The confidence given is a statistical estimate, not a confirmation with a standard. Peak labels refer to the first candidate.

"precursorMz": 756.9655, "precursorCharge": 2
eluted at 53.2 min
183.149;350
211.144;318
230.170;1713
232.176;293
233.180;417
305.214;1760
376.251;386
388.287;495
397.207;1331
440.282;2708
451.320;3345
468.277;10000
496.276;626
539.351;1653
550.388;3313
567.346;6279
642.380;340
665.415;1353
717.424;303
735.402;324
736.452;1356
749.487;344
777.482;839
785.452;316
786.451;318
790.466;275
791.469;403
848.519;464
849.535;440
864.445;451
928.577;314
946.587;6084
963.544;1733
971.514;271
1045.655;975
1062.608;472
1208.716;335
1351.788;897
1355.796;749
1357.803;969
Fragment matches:
* 451.320 = y1
* 550.388 = y2
* 665.415 = y3
* 736.452 = y4
* 849.535 = y5
* 946.587 = y6
* 1045.655 = y7
* 468.277 = b1
* 567.346 = b2
* 777.482 = b4
* 848.519 = b5
* 963.544 = b6
* 1062.608 = b7
* 928.577 = y6-18
* 440.282 = a1
* 539.351 = a2
* 749.487 = a4
* 183.149 = int PL-28
* 211.144 = int PL
* 397.207 = int PLAD
* 496.276 = int PLADV
* 305.214 = whole tag
Ranking:
#1 (tmtpro)-YVPLADVK(tmtpro) | high, 99%
Modifications: a TMTpro tag on the N-terminus and a TMTpro tag on K8 | Chemical formula: C59[13C]14H119N11[15N]4O18 | Monoisotopic mass: 1511.9209 Da | Bond coverage: 7 of 7 | Organism: Homo sapiens | Order not fixed by the main ion series: none

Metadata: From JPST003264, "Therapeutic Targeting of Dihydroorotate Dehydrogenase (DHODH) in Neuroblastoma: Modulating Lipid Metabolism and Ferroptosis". Sample organism: Homo sapiens. Sample details: strain: SK-N-BE(2)C; material: cells; medium: DMEM with 10% fetal bovine serum; mixed conditions: Regorafenib vs DMSO vehicle, DHODH shRNA knockdown vs LacZ control; fraction: fraction 7. Enzyme: trypsin. These are HCD spectra acquired on Orbitrap Fusion Lumos.